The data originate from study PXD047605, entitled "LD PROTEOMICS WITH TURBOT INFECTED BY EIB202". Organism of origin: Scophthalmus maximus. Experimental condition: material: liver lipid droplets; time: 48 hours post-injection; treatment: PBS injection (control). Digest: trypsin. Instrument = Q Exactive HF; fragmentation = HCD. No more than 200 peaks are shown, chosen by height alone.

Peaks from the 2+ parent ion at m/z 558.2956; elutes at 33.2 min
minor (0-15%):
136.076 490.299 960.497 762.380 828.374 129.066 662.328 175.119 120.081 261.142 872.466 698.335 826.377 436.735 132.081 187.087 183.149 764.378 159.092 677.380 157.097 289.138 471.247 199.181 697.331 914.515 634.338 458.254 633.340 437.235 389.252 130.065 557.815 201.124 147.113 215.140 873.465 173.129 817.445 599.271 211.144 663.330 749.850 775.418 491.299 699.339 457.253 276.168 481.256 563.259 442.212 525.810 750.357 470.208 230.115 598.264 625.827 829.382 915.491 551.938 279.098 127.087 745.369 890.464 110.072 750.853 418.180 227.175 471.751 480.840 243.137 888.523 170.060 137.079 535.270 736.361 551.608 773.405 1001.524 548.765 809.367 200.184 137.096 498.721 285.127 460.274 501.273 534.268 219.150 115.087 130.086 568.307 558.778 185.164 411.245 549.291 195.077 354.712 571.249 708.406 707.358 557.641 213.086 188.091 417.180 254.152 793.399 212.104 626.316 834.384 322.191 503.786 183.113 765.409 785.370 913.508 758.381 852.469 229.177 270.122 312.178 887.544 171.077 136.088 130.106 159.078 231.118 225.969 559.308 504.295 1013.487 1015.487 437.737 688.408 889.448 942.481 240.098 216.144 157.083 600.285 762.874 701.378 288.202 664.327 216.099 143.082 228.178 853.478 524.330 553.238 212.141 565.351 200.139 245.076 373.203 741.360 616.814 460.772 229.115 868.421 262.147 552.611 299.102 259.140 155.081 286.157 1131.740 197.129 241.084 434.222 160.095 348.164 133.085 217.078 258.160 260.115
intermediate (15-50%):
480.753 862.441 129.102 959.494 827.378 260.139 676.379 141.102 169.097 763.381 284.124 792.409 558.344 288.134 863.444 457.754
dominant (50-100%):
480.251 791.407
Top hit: GVPADWTITR [99%]
Error: -0.4 ppm
Explained intensity: 49%
Neutral mass: 1114.577 Da
Fragment ions:
- y1, 175.119
- y2, 276.168
- y3, 389.252
- y4, 490.299
- y5, 676.379
- y6, 791.407
- y7, 862.441
- y8, 959.494
- y8(2+), 480.251
- b2, 157.097
- b3, 254.152
- y2-H2O, 258.160
- y2-NH3, 259.140
- y8-H2O(2+), 471.247
- a2, 129.102
- precursor-H2O(2+), 549.291
- internal-PA-CO, 141.102
- internal-PA, 169.097
- internal-VP, 197.129
- internal-TI, 215.140
- internal-PAD, 284.124
- internal-PADWT, 571.249
- W immonium, 159.092
- a2 13C, 130.106
- W immonium 13C, 160.095
- internal-TI 13C, 216.144
- internal-PAD 13C, 285.127
- y8-H2O(2+) 13C, 471.751
- y8(2+) 13C, 480.753
- y8(2+) 13C2, 481.256
- y4 13C, 491.299
- y5 13C, 677.380
- y6 13C, 792.409
- y7 13C, 863.444
- y8 13C, 960.497
Likely interfering peptide: TWEVEM(+15.99)FR [z=2] - b2 288.134, b3 417.180, y4 598.264, y5 697.331, y6 826.377